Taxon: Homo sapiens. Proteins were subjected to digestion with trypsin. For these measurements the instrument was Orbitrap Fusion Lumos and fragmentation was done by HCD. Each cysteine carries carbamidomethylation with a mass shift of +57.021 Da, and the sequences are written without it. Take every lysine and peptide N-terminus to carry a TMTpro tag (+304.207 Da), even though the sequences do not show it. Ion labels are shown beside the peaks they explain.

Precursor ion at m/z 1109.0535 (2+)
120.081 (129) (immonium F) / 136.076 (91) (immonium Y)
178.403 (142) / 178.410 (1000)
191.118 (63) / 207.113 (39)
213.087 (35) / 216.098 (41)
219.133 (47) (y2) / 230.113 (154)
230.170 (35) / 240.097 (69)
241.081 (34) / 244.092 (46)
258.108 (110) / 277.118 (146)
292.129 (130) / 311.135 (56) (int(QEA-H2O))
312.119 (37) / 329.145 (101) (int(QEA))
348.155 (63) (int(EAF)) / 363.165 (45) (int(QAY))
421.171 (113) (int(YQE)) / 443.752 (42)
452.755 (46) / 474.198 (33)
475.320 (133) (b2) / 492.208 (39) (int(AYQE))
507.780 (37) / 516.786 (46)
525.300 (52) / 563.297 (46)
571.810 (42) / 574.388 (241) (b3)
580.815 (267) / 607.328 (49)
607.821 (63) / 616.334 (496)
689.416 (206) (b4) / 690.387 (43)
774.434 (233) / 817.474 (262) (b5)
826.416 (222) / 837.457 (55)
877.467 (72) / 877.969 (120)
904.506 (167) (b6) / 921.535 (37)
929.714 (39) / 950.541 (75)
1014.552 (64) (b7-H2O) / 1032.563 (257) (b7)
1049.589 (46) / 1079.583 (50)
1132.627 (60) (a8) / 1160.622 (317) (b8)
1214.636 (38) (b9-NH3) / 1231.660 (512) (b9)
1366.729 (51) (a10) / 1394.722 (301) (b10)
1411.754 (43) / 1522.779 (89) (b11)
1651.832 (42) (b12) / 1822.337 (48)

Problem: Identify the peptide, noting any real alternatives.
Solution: GIVDQSQQAYQEAFEIS (99%)

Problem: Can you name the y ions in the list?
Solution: y2.